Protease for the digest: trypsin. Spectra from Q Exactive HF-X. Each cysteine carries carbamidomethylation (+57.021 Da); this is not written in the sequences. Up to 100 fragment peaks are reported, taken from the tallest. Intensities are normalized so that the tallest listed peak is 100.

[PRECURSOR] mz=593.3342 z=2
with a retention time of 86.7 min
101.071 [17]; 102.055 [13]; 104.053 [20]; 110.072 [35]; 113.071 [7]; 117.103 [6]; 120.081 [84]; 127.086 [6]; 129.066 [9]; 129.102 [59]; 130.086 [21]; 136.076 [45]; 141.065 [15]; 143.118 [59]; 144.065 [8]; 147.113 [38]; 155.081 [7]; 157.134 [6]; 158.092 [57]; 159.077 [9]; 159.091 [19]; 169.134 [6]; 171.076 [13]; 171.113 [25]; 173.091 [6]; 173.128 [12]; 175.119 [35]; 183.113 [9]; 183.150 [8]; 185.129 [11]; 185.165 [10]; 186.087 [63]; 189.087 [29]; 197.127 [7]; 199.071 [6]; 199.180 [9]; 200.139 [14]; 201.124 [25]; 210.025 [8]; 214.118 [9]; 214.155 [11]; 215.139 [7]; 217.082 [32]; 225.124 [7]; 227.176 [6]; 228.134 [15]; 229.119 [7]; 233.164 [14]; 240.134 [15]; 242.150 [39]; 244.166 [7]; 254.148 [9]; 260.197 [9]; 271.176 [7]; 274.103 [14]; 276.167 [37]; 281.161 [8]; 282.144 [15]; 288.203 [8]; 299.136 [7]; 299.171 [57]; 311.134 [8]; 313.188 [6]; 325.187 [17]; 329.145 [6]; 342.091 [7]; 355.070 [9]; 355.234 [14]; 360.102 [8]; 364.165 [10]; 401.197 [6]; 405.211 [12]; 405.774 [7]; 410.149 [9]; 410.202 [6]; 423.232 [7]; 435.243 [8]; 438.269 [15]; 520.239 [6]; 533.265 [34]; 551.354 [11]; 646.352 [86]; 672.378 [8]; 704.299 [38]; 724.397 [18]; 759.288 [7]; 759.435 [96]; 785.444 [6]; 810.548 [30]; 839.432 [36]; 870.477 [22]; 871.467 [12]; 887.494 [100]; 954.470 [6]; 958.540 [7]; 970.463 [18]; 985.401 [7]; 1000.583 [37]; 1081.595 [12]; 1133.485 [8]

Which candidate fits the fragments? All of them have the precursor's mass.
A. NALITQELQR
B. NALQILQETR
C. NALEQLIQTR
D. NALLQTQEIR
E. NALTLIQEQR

Option B: NALQILQETR. The b and y ions that match come to 5 for A, 10 for B, 6 for C, 7 for D and 5 for E.

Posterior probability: 99%
Marked peaks: 887.494 is y7, 759.435 is y6, 646.352 is y5, 186.087 is b2, 299.171 is b3, 158.092 is a2, 1000.583 is y8, 276.167 is y2, 175.119 is y1, 533.265 is y4, 870.477 is y7-NH3, 101.071 is imm Q, 282.144 is b3-NH3, 355.234 is internal LQI, 102.055 is imm E, 405.211 is y3, 281.161 is b3-H2O, 435.243 is y7-H2O 2+, 271.176 is a3, 410.202 is b4-NH3, 313.188 is internal ALQ
Likely co-fragmented peptide: DTMDSTLTFR (2+), giving 217.082 is b2, 423.232 is y3, 724.397 is y6, 839.432 is y7, 970.463 is y8